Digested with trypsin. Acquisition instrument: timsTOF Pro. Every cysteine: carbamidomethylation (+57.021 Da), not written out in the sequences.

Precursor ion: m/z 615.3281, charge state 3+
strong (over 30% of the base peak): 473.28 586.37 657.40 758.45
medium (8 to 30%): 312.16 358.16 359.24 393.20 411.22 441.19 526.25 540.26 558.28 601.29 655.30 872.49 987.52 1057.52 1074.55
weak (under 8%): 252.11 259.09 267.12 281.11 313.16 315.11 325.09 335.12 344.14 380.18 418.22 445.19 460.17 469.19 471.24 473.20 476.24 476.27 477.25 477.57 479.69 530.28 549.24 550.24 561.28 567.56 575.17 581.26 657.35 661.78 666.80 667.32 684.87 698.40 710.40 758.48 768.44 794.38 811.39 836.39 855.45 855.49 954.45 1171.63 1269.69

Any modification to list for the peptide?
Negative.

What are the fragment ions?
m/z 657.40: y6
m/z 586.37: y5
m/z 473.28: y4
m/z 758.45: y7
m/z 1057.52: y10-NH3
m/z 872.49: y8
m/z 1074.55: y10
m/z 540.26: b5-H2O
m/z 987.52: y9
m/z 358.16: b3
m/z 359.24: y3
m/z 558.28: b5
m/z 471.24: b4
m/z 1269.69: y12-NH3
m/z 657.35: b6
m/z 530.28: a5
m/z 259.09: int. EE
m/z 855.45: y8-NH3

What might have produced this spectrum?
VEELSVLSDNTALNAIR (99%)

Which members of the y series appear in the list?
y3, y4, y5, y6, y7, y8, y9 and y10.

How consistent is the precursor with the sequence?
The m/z should be 615.3302 in theory, so the error is -3.4 ppm.

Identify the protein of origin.
Vitelline membrane outer layer protein 1-like (LOC113064479, A0A6P6M3A2, Carassius auratus), residues 70 to 86 (not unique: other genes encoding it, 1).

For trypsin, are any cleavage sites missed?
Zero missed sites.